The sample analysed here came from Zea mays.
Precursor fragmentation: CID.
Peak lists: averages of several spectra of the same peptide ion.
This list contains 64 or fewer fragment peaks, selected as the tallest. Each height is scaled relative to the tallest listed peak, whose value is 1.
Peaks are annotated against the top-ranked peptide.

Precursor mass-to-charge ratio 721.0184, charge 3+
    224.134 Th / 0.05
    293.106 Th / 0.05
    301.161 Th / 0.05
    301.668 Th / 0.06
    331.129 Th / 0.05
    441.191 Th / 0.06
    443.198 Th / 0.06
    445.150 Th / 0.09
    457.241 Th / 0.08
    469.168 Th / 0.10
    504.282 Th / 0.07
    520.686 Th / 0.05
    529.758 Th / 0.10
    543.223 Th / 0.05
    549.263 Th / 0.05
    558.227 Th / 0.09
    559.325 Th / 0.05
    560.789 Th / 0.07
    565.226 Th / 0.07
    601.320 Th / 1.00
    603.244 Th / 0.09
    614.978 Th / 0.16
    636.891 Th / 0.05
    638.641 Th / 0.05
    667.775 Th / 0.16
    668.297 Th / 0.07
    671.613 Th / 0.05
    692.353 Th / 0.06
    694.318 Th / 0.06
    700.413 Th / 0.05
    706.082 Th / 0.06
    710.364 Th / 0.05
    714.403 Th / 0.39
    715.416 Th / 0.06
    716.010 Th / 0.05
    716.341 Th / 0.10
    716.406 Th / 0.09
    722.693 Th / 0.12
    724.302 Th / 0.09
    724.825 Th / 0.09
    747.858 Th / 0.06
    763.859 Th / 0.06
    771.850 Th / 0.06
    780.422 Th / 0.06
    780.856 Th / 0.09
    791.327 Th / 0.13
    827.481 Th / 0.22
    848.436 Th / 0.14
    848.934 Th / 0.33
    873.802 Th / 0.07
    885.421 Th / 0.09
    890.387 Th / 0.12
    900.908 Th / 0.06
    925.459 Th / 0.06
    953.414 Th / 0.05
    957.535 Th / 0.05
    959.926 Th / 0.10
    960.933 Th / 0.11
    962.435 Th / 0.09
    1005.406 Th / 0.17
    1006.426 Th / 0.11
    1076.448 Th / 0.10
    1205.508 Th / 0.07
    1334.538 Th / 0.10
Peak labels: 504.282 y4+, 601.320 y5+, 301.161 y5++, 714.403 y6+, 827.481 y7+, 565.226 b5+, 791.327 b7+, 890.387 b8+, 1005.406 b9+, 1076.448 b10+, 1205.508 b11+, 603.244 b11++, 1334.538 b12+, 667.775 b12++, 724.302 b13++, 780.856 b14++, 953.414 y17-NH3++, 771.850 b14-H2O++, 441.191 int PEVD, 445.150 int DAEE, 715.416 y6+ M+1, 1006.426 b9+ M+1
Top candidate: THPDNPEVDAEEILPETVR (confidence 99%)
Mods: none | Intensity explained: 51% | Bonds covered: 10 of 18